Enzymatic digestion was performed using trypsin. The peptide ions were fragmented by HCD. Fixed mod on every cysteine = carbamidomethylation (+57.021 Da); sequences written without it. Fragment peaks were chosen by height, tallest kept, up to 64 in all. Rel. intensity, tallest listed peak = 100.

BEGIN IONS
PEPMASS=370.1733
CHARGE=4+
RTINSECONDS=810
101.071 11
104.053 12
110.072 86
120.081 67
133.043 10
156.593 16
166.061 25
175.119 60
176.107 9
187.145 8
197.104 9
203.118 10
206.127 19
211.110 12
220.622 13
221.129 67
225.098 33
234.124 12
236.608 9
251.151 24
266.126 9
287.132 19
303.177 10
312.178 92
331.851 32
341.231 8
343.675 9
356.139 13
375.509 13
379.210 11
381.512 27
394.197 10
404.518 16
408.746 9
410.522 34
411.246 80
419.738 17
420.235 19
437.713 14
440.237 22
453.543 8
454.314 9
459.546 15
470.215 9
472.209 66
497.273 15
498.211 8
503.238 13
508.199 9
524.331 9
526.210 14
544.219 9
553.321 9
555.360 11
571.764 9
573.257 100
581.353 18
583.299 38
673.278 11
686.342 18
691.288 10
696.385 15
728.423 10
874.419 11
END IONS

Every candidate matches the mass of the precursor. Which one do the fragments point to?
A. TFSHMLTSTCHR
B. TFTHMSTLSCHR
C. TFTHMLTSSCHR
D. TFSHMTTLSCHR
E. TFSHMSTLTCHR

Candidate E.

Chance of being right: 99%
Peak assignments: 573.257 is y4, 312.178 is y2, 110.072 is imm(H), 221.129 is a2, 120.081 is imm(F), 472.209 is y3, 175.119 is y1, 410.522 is y10+++, 225.098 is int SH, 381.512 is y9+++, 287.132 is y4++, 686.342 is y5, 156.593 is y2++, 459.546 is y11+++, 437.713 is y7++, 503.238 is y8++, 356.139 is int SHM, 104.053 is imm(M), 673.278 is b6-H2O, 874.419 is y7, 691.288 is b6, 133.043 is imm(C(cam)), 394.197 is y6++, 343.675 is y5++, 197.104 is int SH-CO, 236.608 is y3++, 571.764 is y9++
Further peaks fit a co-eluting peptide: IHQFGIVHR (3+, m/z 369.55): 251.151 is b2, 379.210 is b3, 411.246 is y3, 524.331 is y4, 581.353 is y5, 583.299 is b5, 696.385 is b6, 728.423 is y6